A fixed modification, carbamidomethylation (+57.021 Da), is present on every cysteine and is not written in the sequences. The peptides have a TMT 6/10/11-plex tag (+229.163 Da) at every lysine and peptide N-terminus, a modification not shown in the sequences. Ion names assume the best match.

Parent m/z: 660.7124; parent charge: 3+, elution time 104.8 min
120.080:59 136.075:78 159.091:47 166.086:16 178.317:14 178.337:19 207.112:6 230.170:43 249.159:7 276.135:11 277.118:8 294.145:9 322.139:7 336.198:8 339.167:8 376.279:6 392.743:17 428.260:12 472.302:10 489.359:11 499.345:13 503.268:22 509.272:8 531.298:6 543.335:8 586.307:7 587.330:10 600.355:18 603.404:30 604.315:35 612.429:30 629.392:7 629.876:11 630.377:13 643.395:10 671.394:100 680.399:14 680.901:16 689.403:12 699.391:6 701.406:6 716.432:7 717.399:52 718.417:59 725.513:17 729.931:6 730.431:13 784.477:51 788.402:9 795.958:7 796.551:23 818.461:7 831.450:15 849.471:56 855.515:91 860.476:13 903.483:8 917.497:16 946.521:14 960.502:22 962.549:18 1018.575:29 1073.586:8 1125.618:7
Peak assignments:
immonium Y: 136.075
cleaved tag: 230.170
y2: 489.359
b3: 543.335
b4: 600.355
y3: 603.404
a5: 643.395
b5: 671.394
y4-17: 701.406
b6: 784.477
y5: 849.471
b7: 855.515
y6: 962.549
b8: 1018.575
y7: 1125.618
ID: ELAGALAYIMDNKL
Match confidence: 0.99
Calculated monoisotopic mass: 1979.1167 Da
Explained intensity: 42%
Backbone bonds with an ion: 9 of 13
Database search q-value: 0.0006
Source protein: Helicase-like transcription factor (HLTF, Q14527)
Position in protein: 114-127
Order taken from the database: E1-A3, M10-D11, K13-L14

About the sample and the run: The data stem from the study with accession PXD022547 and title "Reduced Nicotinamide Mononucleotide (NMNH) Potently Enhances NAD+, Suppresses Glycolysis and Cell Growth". The specimen is from Homo sapiens. Peptides were generated by digestion with trypsin. Which instrument and fragmentation? Orbitrap Fusion Lumos and HCD.